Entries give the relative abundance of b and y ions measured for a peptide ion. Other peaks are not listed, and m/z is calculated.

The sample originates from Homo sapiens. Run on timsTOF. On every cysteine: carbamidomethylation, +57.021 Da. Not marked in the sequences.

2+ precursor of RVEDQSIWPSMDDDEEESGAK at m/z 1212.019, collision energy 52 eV
275.171	100	y3
385.219	96	b3
715.337	37	b6
749.331	74	y7
828.421	99	b7
864.358	66	y8
1014.500	38	b8

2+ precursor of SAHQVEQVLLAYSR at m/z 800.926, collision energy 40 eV
296.135	100	b3
424.194	86	b4
425.214	42	y3
523.262	22	b5
609.336	42	y5
652.305	39	b6
722.420	58	y6
949.547	54	y8
1078.589	60	y9
1176.637	64	b11

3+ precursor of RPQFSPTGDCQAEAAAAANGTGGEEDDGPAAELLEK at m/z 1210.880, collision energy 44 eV
502.324	45	y4
808.860	41	b15++
844.386	100	y17++
870.493	19	y8
879.897	38	b17++
927.515	18	y9
1042.542	22	y10
1630.744	7	y16

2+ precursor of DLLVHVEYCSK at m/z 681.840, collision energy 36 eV
229.118	64	b2
342.202	79	b3
394.175	77	y3
557.239	53	y4
578.330	60	b5
677.398	43	b6
686.281	60	y5
785.350	100	y6
806.441	70	b7
922.409	21	y7
969.504	49	b8
1021.477	92	y8

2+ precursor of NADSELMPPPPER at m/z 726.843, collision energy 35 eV
301.114	51	b3
498.267	42	y4
517.189	37	b5
595.320	36	y5
630.273	39	b6
692.373	100	y6
761.313	32	b7
823.413	66	y7
936.497	37	y8

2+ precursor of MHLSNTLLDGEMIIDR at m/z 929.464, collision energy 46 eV
269.107	56	b2
382.191	27	b3
403.230	79	y3
469.223	63	b4
516.314	87	y4
647.354	54	y5
684.313	82	b6
776.397	62	y6
797.397	28	b7
833.419	100	y7
910.482	39	b8
948.445	56	y8
1061.530	53	y9
1174.614	35	y10
1275.661	19	y11
1342.613	9	b12
1476.736	34	y13
1589.820	11	y14